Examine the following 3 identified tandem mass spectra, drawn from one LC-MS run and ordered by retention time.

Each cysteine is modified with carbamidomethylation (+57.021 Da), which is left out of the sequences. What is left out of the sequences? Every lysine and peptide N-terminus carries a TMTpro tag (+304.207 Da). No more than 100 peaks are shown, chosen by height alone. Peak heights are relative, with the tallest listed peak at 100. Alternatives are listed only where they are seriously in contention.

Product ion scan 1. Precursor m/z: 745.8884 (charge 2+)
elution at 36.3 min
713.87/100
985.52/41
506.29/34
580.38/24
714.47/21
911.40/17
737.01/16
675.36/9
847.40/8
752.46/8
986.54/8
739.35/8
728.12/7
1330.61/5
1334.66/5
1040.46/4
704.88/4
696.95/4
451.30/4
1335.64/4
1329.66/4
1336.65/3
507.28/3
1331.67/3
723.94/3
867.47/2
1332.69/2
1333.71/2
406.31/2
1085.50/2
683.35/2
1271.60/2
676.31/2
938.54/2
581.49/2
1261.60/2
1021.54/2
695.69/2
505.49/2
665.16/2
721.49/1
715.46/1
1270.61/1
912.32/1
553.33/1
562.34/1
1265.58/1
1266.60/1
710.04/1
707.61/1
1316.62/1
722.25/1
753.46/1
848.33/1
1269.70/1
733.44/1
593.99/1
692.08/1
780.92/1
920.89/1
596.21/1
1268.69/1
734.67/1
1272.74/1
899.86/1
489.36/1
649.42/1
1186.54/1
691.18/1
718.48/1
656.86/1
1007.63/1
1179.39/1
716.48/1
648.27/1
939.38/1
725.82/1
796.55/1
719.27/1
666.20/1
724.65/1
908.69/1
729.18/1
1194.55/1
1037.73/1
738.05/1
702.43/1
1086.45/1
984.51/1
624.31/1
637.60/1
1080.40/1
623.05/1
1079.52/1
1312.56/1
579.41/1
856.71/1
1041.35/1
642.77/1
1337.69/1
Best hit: TM[+15.9949]ADGN[+0.9840]EK
Confidence: 99%
Other candidates: -
Assignments: 451.30 y1, 580.38 y2, 581.49 y2 M+1, 737.01 precursor-18^2, 739.35 b4, 752.46 y4, 753.46 y4 M+1, 867.47 y5, 911.40 b6, 912.32 b6 M+1, 1040.46 b7, 1041.35 b7 M+1

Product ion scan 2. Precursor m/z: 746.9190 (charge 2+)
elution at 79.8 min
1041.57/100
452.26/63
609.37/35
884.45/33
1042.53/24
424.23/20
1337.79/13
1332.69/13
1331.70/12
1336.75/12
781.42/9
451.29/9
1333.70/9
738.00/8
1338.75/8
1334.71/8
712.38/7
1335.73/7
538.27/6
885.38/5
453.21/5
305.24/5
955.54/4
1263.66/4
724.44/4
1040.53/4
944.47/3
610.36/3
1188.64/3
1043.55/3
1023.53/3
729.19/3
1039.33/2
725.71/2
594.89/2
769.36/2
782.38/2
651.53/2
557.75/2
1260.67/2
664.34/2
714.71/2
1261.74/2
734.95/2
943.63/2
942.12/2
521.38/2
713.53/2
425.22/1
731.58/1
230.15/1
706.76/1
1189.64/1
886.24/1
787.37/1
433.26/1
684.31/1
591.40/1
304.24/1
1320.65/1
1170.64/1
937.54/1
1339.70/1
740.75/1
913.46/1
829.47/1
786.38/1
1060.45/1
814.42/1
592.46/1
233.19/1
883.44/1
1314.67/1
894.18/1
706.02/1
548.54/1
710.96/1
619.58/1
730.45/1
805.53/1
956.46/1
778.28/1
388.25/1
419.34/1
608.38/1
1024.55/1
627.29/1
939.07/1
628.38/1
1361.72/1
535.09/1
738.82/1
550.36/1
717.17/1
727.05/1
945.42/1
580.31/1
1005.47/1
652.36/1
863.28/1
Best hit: FPYGDASK
Confidence: 99%
Other candidates: -
Assignments: 424.23 a1, 451.29 y1, 452.26 b1, 453.21 b1 M+1, 538.27 y2, 609.37 y3, 610.36 y3 M+1, 712.38 b3, 713.53 b3 M+1, 724.44 y4, 738.00 precursor-18^2, 781.42 y5, 782.38 y5 M+1, 884.45 b5, 885.38 b5 M+1, 944.47 y6, 945.42 y6 M+1, 955.54 b6, 956.46 b6 M+1, 1023.53 y7-18, 1024.55 y7-18 M+1, 1041.57 y7, 1042.53 b7, 1043.55 b7 M+1

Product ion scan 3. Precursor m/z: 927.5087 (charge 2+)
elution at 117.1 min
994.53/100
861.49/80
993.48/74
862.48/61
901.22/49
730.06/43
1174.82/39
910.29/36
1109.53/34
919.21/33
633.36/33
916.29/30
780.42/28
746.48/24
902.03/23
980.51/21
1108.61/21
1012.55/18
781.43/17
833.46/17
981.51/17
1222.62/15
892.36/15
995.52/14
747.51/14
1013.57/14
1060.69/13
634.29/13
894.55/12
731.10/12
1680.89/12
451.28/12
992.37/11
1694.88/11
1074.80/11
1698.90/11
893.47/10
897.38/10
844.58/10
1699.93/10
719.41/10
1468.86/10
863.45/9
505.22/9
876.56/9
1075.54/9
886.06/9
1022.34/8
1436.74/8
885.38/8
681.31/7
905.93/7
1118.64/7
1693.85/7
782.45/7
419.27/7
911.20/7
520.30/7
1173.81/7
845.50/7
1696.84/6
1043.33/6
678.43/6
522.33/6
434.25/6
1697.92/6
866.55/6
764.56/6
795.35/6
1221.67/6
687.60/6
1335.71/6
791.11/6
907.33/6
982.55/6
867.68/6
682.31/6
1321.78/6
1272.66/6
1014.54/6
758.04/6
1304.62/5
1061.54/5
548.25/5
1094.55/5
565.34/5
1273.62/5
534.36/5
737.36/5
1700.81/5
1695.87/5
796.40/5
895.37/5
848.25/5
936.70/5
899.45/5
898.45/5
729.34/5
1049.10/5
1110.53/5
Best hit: NTLLN[+0.9840]GAAIFFPDR
Confidence: 99%
Other candidates: -
Assignments: 419.27 b1, 520.30 b2, 534.36 y4, 633.36 b3, 634.29 b3 M+1, 681.31 y5, 729.34 b4-17, 746.48 b4, 747.51 b4 M+1, 833.46 a5, 844.58 b5-17, 845.50 b5-17 M+1, 861.49 b5, 993.48 y9, 1060.69 b8, 1061.54 b8 M+1, 1108.61 y10, 1173.81 b9, 1221.67 y11

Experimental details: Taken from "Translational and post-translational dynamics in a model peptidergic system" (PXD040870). The analysed material came from Rattus norvegicus. Sample details: strain: Sprague Dawley; material: supraoptic nucleus (neuronal cell bodies); group: treatments mixed within TMT plex: control and 48 h water deprivation; fraction: 13. Enzymatic digestion was performed using trypsin. The measurements used Orbitrap Fusion Lumos as the mass spectrometer and CID for fragmentation. Fragment m/z values are accurate only to about 0.5.